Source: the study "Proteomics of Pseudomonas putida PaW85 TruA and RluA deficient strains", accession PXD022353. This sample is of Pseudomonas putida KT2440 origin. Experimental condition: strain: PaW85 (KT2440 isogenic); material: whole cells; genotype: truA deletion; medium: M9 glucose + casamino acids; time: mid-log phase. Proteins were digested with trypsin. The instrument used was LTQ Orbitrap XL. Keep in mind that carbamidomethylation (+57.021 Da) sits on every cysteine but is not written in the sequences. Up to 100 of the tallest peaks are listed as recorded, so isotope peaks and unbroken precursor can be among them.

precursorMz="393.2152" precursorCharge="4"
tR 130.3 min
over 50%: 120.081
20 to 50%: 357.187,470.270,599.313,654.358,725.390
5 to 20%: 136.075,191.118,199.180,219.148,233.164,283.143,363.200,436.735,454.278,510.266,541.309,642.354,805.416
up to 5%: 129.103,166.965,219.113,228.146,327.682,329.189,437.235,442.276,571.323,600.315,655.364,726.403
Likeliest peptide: RAELEVFAAEHGLK
Match confidence: confident
Other contenders: n/a
Mods: none
Monoisotopic mass: 1568.8311 Da
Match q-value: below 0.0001
Source protein: 3,4-dihydroxy-2-butanone 4-phosphate synthase (ribAB-I, Q88QH7)
Position in protein: 181-194
Precursor neutral mass: 1568.832 Da
Residues the ladder does not order: R1-A2, A9-E10, H11-K14
Ion assignments: 454.278 y4; 654.358 y6; 327.682 y6^2; 725.390 y7; 363.200 y7^2; 436.735 y8^2; 228.146 b2; 357.187 b3; 470.270 b4; 599.313 b5; 129.103 y1-H2O; 329.189 a3; 442.276 a4; 571.323 a5; 191.118 FA-CO internal; 219.113 FA internal; 120.081 imm(F); 437.235 y8^2 13C; 600.315 b5 13C; 655.364 y6 13C